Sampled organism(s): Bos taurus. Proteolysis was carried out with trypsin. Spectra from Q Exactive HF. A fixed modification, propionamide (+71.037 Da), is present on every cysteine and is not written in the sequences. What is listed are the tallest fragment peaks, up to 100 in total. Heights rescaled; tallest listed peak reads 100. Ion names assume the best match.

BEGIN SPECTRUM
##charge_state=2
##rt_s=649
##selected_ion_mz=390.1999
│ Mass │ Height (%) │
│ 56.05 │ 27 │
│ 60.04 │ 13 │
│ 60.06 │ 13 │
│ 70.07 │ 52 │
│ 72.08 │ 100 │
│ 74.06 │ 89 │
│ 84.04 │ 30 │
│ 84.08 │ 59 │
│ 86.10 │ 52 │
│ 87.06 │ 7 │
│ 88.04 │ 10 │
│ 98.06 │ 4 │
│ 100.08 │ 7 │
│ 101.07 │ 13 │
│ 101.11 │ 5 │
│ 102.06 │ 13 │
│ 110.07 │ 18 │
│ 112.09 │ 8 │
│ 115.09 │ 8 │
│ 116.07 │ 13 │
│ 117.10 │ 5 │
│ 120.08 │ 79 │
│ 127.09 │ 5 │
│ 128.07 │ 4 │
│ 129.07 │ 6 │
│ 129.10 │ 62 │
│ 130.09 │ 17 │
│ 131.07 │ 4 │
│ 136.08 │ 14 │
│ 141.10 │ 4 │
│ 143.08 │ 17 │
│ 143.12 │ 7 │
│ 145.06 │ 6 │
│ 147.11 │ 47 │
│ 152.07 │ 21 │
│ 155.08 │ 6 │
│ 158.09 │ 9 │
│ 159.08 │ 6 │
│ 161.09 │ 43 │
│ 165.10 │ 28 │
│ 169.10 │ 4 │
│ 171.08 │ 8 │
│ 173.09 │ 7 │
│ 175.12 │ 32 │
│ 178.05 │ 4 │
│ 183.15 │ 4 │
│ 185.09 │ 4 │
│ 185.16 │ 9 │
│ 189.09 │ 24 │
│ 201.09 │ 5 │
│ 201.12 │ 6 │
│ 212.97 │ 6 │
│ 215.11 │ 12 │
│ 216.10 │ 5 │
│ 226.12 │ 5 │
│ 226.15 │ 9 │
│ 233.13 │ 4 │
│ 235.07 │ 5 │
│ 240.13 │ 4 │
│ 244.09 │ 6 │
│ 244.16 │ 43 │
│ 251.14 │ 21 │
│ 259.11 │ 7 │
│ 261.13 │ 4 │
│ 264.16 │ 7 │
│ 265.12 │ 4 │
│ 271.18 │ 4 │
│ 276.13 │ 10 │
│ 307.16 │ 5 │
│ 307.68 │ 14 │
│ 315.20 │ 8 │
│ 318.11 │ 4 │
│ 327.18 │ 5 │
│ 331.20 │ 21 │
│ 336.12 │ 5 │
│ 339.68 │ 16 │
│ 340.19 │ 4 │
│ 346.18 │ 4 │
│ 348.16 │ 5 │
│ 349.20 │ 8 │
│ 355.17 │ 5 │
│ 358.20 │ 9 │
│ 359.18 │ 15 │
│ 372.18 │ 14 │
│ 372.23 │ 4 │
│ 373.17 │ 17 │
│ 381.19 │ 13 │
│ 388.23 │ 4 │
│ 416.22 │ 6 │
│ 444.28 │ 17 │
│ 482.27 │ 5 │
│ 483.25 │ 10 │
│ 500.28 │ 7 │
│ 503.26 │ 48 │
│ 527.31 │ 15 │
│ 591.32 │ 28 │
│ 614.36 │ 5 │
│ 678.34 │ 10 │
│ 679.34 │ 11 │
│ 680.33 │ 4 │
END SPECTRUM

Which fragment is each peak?
imm(S) (60.04); imm(P) (70.07); a1 (74.06); imm(K-NH3) (84.08); imm(L/I) (86.10); imm(K) (101.11); y1-H2O (129.10); y1-NH3 (130.09); y1 (147.11); a2 (161.09); b2-H2O (171.08); b2 (189.09); y2-H2O (226.15); y2 (244.16); y6-CH4SO^2+ (307.68); b3-H2O (318.11); y3 (331.20); b3 (336.12); y6^2+ (339.68); internal SM(+15.99)L (348.16); prec-CH4SO^2+ (358.20); prec-H2O^2+ (381.19); y4 (444.28); y5-CH4SO (527.31); y5 (591.32); y6 (678.34)

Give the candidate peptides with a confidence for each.
* TSM(+15.99)LSPK	90%